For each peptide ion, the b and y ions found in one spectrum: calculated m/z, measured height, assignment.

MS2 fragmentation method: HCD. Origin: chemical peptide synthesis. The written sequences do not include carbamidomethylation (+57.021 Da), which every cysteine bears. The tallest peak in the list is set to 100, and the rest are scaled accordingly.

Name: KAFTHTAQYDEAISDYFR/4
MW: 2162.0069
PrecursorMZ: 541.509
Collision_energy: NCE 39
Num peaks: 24
175.119 26 y1
200.139 3 b2
243.129 1 y3++
322.187 10 y2
343.685 2 b6++
347.208 1 b3
379.203 6 b7++
443.233 21 b8++
485.251 57 y3
524.764 7 b9++
558.254 4 y9++
582.278 32 b10++
585.314 6 b5
600.278 23 y4
646.799 10 b11++
682.318 3 b12++
686.362 8 b6
687.310 100 y5
757.399 9 b7
800.394 14 y6
871.431 4 y7
885.458 10 b8
1048.521 3 b9
1163.548 3 b10

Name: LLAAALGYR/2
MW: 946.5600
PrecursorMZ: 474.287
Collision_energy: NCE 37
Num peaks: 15
175.119 20 y1
227.175 52 b2
254.648 1 y4++
290.166 1 y5++
298.213 12 b3
325.685 1 y6++
338.182 3 y2
369.250 2 b4
395.204 19 y3
440.287 1 b5
508.288 18 y4
579.325 24 y5
650.362 33 y6
721.399 100 y7
834.483 13 y8

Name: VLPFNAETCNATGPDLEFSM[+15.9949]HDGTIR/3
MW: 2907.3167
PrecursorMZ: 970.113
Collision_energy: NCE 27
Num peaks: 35
175.119 21 y1
213.160 53 b2
288.203 5 y2
310.213 9 b3
446.272 40 y4
466.716 8 y8++
540.251 22 y9++
561.299 13 y5
571.324 7 b5
604.772 8 y10++
642.361 9 b6
661.314 24 y11++
698.358 16 y6
767.354 30 y13++
771.404 6 b7
795.865 65 y14++
845.393 11 y7
846.388 65 y15++
881.907 29 y16++
932.425 36 y8
938.928 34 y17++
1018.944 55 y18++
1069.468 100 y19++
1079.494 30 y9
1133.989 78 y20++
1169.507 59 y21++
1208.536 21 y10
1217.562 13 b11
1226.529 73 y22++
1260.544 6 b23++
1300.063 28 y23++
1321.620 13 y11
1348.589 100 y24++
1533.700 16 y13
1590.722 23 y14

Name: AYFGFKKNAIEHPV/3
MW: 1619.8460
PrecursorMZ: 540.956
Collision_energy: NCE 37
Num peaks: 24
118.086 1 y1
215.139 100 y2
235.108 19 b2
352.198 9 y3
382.176 1 b3
439.198 1 b4
454.253 1 y8++
481.241 4 y4
518.301 5 y9++
570.814 2 b10++
591.835 2 y10++
594.325 3 y5
620.346 10 y11++
635.335 1 b11++
665.362 5 y6
693.880 11 y12++
703.864 1 b12++
775.412 1 y13++
779.405 6 y7
907.500 7 y8
956.499 1 b8
1027.536 1 b9
1035.595 4 y9
1239.684 1 y11

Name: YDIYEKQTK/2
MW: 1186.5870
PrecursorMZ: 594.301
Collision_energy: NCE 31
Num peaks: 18
147.113 9 y1
248.160 9 y2
279.098 64 b2
376.219 12 y3
392.182 19 b3
398.714 14 y6++
455.256 49 y7++
504.314 26 y4
512.769 25 y8++
555.245 1 b4
633.357 45 y5
684.288 3 b5
796.420 100 y6
812.383 2 b6
909.504 40 y7
940.441 4 b7
1024.531 28 y8
1041.489 3 b8

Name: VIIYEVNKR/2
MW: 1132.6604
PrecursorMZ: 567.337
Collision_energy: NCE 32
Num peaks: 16
175.119 10 y1
213.160 64 b2
303.214 2 y2
323.188 1 y5++
326.244 9 b3
404.719 17 y6++
417.257 6 y3
461.261 41 y7++
489.307 1 b4
516.325 19 y4
517.803 12 y8++
618.350 1 b5
645.368 41 y5
808.431 98 y6
921.515 100 y7
1034.599 4 y8

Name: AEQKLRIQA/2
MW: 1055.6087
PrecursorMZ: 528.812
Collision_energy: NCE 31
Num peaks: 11
201.087 72 b2
218.114 14 y2
420.259 64 b7++
428.772 24 y7++
484.288 49 b8++
487.299 39 y4
493.293 20 y8++
600.383 100 y5
728.478 87 y6
839.510 24 b7
856.536 66 y7

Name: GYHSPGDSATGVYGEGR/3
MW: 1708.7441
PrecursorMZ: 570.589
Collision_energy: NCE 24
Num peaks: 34
175.119 1 y1
221.092 1 b2
232.140 6 y2
291.138 18 y5++
340.672 5 y6++
357.646 1 b7++
358.151 3 b3
361.183 4 y3
369.182 3 y7++
401.162 6 b8++
418.204 51 y4
419.706 14 y8++
436.680 12 b9++
445.183 4 b4
455.225 1 y9++
487.204 17 b10++
515.715 20 b11++
542.236 7 b5
565.249 39 b12++
581.268 100 y5
599.257 1 b6
633.291 1 y13++
646.781 4 b13++
675.291 1 b14++
680.336 12 y6
714.284 4 b7
737.358 29 y7
801.316 4 b8
838.405 12 y8
872.353 10 b9
909.442 1 y9
973.401 3 b10
1030.422 12 b11
1129.491 6 b12

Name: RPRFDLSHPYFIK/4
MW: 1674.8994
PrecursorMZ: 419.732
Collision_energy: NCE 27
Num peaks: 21
147.113 17 y1
260.197 6 y2
279.169 1 b4++
334.194 88 y5++
336.682 16 b5++
337.182 15 b8+++
369.533 2 b9+++
393.224 6 b6++
407.265 11 y3
423.888 19 b10+++
436.741 34 b7++
472.911 14 b11+++
502.782 3 y8++
505.270 100 b8++
510.605 2 b12+++
553.796 1 b9++
570.329 18 y4
635.328 10 b10++
667.381 20 y5
672.358 1 b5
708.862 13 b11++

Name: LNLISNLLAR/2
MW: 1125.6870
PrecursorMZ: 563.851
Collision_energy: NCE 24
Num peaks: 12
175.119 6 y1
228.134 75 b2
246.156 5 y2
341.218 54 b3
359.240 5 y3
450.287 8 y8++
454.302 9 b4
586.367 10 y5
673.399 100 y6
786.483 63 y7
899.567 48 y8
1013.610 7 y9